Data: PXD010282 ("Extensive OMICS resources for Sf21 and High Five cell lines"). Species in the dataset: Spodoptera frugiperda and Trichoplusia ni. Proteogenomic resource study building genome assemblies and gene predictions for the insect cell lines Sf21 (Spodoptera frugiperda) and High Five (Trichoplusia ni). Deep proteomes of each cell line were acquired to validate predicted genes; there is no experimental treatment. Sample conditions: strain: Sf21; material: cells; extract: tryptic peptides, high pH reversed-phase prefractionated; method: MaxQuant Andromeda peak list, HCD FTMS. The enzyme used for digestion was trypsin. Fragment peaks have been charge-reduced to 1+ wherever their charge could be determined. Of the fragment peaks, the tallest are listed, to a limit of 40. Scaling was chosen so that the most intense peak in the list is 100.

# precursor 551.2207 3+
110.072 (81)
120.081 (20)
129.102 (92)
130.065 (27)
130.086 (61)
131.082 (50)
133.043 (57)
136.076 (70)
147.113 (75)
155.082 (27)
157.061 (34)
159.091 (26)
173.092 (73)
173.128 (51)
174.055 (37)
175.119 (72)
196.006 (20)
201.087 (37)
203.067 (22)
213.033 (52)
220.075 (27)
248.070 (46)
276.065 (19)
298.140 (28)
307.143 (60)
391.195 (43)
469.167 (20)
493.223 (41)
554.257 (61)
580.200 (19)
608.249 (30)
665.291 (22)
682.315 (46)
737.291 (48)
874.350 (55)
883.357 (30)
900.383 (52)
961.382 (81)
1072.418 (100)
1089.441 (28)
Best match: SC(cam)DSIQSHEDWC(cam)K
Conf.: 99%
Calculated mass: 1650.6403 Da; Bonds covered: 9 of 12; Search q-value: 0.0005; Observed mass: 1650.640 Da; Specificity: one end was not made by the enzyme
Explained peaks: y8-NH3 1072.418, y1-H2O 129.102, imm. H 110.072, y7 961.382, y1 147.113, y1-NH3 130.086, y2 307.143, imm. C(cam) 133.043, y6 874.350, y5 737.291, b2 248.070, y3 493.223, y4 608.249, y8 1089.441, a2 220.075, imm. W 159.091, internal DS 203.067, internal SHED 469.167, internal C(cam)D 276.065